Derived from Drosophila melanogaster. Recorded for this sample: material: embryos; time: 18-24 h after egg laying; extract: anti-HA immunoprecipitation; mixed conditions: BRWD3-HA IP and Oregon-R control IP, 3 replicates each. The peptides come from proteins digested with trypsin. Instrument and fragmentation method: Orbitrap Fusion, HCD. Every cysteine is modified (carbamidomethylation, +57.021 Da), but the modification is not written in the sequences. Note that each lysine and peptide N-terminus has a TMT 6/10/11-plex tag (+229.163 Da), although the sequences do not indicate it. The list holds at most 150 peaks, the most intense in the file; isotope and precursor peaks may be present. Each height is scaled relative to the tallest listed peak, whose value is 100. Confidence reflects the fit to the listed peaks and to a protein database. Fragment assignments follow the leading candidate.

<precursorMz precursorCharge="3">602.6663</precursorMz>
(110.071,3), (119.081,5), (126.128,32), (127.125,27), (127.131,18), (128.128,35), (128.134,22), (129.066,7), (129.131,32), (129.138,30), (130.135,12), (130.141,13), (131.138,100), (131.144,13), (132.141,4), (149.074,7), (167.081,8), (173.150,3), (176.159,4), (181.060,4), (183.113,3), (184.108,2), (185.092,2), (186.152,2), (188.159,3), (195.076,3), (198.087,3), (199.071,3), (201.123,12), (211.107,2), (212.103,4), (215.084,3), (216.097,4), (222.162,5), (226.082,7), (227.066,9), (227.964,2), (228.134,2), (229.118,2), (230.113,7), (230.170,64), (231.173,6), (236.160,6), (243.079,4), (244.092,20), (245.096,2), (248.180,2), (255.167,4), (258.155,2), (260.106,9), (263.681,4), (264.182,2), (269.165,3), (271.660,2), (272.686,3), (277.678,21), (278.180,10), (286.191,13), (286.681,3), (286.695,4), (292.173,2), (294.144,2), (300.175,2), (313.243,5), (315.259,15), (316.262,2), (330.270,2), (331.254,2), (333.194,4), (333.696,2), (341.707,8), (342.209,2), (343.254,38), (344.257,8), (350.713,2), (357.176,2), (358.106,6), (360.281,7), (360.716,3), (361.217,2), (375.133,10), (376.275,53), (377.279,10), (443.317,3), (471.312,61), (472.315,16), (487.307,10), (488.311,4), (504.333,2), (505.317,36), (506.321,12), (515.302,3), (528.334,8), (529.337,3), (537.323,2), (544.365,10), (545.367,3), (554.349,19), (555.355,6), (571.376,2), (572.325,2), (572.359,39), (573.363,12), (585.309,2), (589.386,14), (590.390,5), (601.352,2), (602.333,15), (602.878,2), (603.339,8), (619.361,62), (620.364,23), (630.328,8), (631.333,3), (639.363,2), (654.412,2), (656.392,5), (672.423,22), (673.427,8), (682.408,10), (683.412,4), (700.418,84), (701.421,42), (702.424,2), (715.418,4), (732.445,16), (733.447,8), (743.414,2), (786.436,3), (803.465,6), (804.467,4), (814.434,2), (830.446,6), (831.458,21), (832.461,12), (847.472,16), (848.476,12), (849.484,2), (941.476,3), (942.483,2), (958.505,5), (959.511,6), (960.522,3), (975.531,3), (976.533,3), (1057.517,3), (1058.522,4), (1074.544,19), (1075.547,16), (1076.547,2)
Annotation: tag reporter at 126.128, tag reporter at 127.125, tag reporter at 127.131, tag reporter at 128.128, tag reporter at 128.134, tag reporter at 129.131, tag reporter at 129.138, tag reporter at 130.135, tag reporter at 130.141, tag reporter at 131.138, tag reporter at 131.144, tag reporter 13C at 132.141, int(DL-CO) at 201.123, int(QT-H2O) at 212.103, int(QD-CO) at 216.097, int(LN) at 228.134, int(DL) at 229.118, int(QT) at 230.113, cleaved tag at 230.170, cleaved tag 13C at 231.173, int(QD) at 244.092, int(QD) 13C at 245.096, int(QM) at 260.106, a1 at 315.259, a1 13C at 316.262, b1 at 343.254, b1 13C at 344.257, int(QDL) at 357.176, int(MQD) at 375.133, y1 at 376.275, y1 13C at 377.279, a2 at 443.317, b2 at 471.312, b2 13C at 472.315, y2-H2O at 487.307, y2-H2O 13C at 488.311, y2 at 505.317, y2 13C at 506.321, a3 at 544.365, a3 13C at 545.367, b3-H2O at 554.349, b3-H2O 13C at 555.355, b3 at 572.359, b3 13C at 573.363, y3-H2O at 601.352, y3 at 619.361, y3 13C at 620.364, a4 at 672.423, a4 13C at 673.427, b4-H2O at 682.408, b4-H2O 13C at 683.412, b4 at 700.418, b4 13C at 701.421, b4 13C2 at 702.424, y4-NH3 at 715.418, y4 at 732.445, y4 13C at 733.447, a5 at 803.465, a5 13C at 804.467, b5-NH3 at 814.434, y5-NH3 at 830.446, b5 at 831.458, b5 13C at 832.461, y5 at 847.472, y5 13C at 848.476, y5 13C2 at 849.484, y6-NH3 at 958.505, b6 at 959.511, b6 13C at 960.522, y6 at 975.531, y6 13C at 976.533, b7-NH3 at 1057.517, b7-NH3 13C at 1058.522, b7 at 1074.544, b7 13C at 1075.547, b7 13C2 at 1076.547
Assignment: IQTQMQDLNEK (99%)
Elemental formula: C71[13C]8H134N18[15N]2O25S
Share of listed intensity explained: 80%
Backbone bonds with an ion: 10 of 10
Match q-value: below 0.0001
Protein: Spectrin alpha chain (alpha-Spec, P13395)
Protein positions: 1152-1162
Species: Drosophila melanogaster
Observed mass: 1804.977 Da
Order not shown by the fragments: none